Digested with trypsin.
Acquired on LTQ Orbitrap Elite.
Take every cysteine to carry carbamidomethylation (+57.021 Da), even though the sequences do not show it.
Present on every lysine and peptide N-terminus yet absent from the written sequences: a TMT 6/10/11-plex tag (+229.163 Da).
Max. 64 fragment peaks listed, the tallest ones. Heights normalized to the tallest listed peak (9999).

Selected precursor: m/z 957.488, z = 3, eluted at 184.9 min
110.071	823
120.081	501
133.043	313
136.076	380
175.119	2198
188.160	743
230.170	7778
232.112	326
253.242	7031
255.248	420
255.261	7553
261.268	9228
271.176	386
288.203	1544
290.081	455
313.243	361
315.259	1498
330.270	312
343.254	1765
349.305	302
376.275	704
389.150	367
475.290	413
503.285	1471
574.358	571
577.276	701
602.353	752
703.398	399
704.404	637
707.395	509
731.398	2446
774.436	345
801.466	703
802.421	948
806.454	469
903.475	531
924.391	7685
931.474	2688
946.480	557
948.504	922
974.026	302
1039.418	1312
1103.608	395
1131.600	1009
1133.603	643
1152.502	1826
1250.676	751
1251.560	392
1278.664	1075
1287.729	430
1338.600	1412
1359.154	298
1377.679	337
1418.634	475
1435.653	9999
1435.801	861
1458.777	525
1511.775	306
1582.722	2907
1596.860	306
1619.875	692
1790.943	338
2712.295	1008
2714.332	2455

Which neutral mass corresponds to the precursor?
The expression (m/z − 1.00728) × 3 evaluates to 2869.442 Da.

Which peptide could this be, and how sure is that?
LCVEAEKFPSVLDSMECEIR
Probability: 0.99
Other contenders: n/a

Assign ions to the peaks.
120.081	immonium F
133.043	immonium C(cam)
175.119	y1
230.170	intact tag
271.176	y2-NH3
288.203	y2
290.081	int EC
315.259	a1
343.254	b1
389.150	int CVE
475.290	a2
503.285	b2
574.358	a3
577.276	y4
602.353	b3
703.398	a4
731.398	b4
903.475	a6
924.391	y7
931.474	b6
1039.418	y8
1152.502	y9
1251.560	y10
1338.600	y11
1418.634	y12-NH3
1435.653	y12
1435.801	b8
1582.722	y13
1619.875	b10